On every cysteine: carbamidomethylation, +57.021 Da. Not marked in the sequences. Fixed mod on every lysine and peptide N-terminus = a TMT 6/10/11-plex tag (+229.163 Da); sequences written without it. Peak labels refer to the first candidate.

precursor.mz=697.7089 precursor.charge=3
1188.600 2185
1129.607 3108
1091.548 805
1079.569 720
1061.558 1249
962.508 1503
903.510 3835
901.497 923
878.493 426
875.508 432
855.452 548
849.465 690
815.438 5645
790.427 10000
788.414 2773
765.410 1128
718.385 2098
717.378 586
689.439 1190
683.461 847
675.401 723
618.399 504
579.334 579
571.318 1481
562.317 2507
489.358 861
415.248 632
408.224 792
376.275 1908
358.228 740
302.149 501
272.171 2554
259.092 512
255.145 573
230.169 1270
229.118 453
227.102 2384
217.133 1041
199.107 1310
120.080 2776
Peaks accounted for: 272.171 [y2 +PR], 571.318 [y5 +GLE], 718.385 [y6 +F], 815.438 [y7 +P], 408.224 [y7^2], 962.508 [y8 +F], 1091.548 [y9 +E], 1188.600 [y10 +P], 358.228 [b1 +Q], 415.248 [b2 +G], 562.317 [b3 +F], 675.401 [b4 +I], 790.427 [b5 +D], 903.510 [b6 +L], 1129.607 [b8 +PE], 255.145 [y2-NH3], 199.107 [int PE-CO], 227.102 [int PE], 229.118 [int ID], 302.149 [int PFG], 120.080 [F immonium], 230.169 [cleaved tag]
ID: QGFIDLPEFPFGLEPR, 0.99
Chemical formula: C97[13C]4H148N21[15N]O26
Calculated mass: 2090.1040 Da
Precursor mass error: +0.4 ppm
Explained intensity: 74%

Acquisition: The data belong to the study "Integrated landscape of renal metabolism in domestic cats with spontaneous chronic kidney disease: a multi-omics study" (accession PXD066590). The sample was prepared from Felis catus. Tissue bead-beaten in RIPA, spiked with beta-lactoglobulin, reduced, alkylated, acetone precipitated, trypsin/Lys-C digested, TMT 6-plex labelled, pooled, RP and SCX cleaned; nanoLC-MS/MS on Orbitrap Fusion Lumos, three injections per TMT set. The sample: material: kidney cortex. Proteolysis: trypsin. Measured on Orbitrap Fusion Lumos.